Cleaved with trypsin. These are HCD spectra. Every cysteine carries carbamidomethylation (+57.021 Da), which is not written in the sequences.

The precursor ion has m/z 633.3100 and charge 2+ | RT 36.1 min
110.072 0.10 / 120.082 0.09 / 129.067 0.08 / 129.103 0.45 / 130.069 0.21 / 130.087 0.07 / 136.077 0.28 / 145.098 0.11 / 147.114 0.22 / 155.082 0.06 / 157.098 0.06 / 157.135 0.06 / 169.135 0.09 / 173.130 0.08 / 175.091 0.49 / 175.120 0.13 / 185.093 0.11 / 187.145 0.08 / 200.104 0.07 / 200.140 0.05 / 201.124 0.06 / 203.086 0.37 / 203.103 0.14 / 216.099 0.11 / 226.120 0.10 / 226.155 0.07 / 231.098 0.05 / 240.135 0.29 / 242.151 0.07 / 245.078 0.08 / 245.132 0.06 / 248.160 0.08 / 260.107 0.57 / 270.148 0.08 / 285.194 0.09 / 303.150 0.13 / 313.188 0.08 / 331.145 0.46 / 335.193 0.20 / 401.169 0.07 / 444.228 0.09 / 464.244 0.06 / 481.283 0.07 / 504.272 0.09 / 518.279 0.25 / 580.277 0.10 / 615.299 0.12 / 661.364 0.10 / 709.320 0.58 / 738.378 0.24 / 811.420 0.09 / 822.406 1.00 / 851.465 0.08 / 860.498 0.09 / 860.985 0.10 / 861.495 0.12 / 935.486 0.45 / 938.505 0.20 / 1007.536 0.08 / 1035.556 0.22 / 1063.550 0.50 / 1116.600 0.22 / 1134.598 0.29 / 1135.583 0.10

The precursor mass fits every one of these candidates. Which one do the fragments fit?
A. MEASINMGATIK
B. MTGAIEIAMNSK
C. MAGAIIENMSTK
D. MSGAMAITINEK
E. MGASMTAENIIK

Candidate C: MAGAIIENMSTK. A count of matched b and y ions gives 2 for A, 2 for B, 13 for C, 2 for D and 3 for E.

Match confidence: 0.90
Assigned peaks: {"129.067": "int(AG)", "129.103": "y1-18", "130.087": "y1-17", "147.114": "y1", "175.091": "a2", "200.104": "int(AGA)", "203.086": "b2", "242.151": "int(GAI)", "248.160": "y2", "260.107": "b3", "303.150": "a4", "313.188": "int(AGAI)", "331.145": "b4", "335.193": "y3", "444.228": "b5", "580.277": "y5", "709.320": "y6", "822.406": "y7", "935.486": "y8", "1063.550": "y10", "1134.598": "y11"}